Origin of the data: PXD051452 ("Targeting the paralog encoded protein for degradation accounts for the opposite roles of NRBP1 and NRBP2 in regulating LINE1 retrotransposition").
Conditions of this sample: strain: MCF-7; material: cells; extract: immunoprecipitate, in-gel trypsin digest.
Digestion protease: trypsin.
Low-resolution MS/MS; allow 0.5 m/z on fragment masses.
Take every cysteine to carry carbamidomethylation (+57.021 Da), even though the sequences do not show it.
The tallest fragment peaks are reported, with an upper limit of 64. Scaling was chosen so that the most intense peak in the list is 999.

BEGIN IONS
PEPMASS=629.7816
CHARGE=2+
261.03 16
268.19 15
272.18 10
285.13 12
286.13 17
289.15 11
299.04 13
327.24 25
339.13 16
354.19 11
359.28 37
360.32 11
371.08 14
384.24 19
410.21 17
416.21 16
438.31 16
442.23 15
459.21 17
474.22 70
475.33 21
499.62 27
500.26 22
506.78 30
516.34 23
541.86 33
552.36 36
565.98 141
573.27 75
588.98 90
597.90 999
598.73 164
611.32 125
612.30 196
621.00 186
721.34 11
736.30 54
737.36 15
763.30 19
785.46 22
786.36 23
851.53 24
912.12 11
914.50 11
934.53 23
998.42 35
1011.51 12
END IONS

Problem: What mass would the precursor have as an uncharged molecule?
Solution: Subtract 1.00728 from the m/z and multiply the result by 2: 1257.549 Da.

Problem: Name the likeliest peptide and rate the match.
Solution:
* LM[Oxidation]M[Oxidation]DFDGKNR 99%

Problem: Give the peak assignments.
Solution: 474.22 is y4, 475.33 is y4 iso1, 499.62 is y8^2, 573.27 is y9^2, 588.98 is y5, 621.00 is precursor-H2O^2, 736.30 is y6, 737.36 is y6 iso1, 785.46 is b6, 851.53 is y7, 998.42 is y8